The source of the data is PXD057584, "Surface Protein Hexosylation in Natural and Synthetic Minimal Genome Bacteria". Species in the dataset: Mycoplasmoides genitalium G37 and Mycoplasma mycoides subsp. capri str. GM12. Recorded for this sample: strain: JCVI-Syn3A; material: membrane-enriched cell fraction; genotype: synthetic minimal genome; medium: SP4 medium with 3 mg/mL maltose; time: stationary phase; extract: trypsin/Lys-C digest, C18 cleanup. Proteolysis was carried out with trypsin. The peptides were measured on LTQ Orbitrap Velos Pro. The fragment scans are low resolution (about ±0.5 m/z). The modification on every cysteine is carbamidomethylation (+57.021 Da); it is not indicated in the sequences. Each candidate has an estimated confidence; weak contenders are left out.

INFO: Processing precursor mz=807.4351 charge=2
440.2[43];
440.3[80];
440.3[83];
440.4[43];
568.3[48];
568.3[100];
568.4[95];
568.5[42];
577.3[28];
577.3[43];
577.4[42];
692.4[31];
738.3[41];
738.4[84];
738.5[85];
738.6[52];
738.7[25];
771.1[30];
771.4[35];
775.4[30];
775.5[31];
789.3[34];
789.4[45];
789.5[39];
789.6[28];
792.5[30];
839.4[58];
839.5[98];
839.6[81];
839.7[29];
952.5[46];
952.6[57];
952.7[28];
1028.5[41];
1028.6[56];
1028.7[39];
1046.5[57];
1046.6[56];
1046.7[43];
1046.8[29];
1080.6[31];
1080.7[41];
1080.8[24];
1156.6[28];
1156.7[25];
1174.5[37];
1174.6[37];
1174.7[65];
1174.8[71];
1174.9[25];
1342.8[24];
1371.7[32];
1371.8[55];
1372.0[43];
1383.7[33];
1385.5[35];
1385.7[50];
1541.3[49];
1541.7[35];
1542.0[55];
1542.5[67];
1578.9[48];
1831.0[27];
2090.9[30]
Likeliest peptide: SLGQ(+0.98)FQLTGIQPAPR
Confidence: 0.95
Not ruled out: none close
Modifications: deamidation on Q4
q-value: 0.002
Protein: Chaperone protein DnaK (dnaK, Q6MT06)
Location: 425-439
Peak labels: 440.3: y4; 568.3: y5; 738.5: y7; 839.5: y8; 952.6: y9; 1080.7: y10; 775.5: b7; 1046.5: b10; 1174.8: b11; 1342.8: b13; 1028.6: b10-H2O; 1156.6: b11-H2O